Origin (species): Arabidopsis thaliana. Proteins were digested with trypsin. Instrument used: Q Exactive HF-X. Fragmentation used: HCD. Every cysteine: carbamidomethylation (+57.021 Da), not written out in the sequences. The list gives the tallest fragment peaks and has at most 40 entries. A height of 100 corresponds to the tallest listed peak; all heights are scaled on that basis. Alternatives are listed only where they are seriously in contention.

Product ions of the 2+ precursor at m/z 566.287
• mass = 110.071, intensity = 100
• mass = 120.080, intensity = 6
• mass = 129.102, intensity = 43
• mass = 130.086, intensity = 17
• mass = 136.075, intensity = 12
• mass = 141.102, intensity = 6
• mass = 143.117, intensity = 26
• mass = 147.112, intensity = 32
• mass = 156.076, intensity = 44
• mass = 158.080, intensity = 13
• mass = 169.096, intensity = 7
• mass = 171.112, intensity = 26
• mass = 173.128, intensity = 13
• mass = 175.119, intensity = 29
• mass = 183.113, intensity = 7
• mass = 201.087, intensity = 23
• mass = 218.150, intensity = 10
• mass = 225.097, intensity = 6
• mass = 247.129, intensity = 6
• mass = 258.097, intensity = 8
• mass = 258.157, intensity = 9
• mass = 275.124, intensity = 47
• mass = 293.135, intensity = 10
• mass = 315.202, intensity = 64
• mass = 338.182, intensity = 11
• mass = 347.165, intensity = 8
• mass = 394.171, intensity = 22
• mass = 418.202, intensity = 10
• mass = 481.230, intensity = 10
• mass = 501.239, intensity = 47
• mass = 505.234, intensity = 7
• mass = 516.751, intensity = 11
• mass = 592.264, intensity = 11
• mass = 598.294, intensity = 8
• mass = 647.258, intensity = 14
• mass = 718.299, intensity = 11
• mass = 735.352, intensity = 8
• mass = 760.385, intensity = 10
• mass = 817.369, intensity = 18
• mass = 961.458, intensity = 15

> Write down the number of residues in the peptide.
A total of 11 residues.

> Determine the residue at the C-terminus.
Lysine [K].

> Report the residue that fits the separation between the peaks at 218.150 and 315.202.
The spacing comes out at 97.052. That corresponds to proline (P), residue mass 97.053.

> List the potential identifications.
VASNSKDDPAK (confidence 99%)

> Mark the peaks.
129.102 → y1-H2O
130.086 → y1-NH3
143.117 → a2
147.112 → y1
171.112 → b2
218.150 → y2
315.202 → y3
481.230 → y9++
516.751 → y10++
760.385 → y7
817.369 → b8
961.458 → y9

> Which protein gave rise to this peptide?
Elongation factor 1-alpha 1 (A1, P0DH99), residues 313 to 323 (shared; other genes: 6).

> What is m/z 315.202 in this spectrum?
m/z 315.202: y3, the last 3 residues (PAK), charge 1+.

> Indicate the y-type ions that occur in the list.
y1, y2, y3, y7, y9 and y10.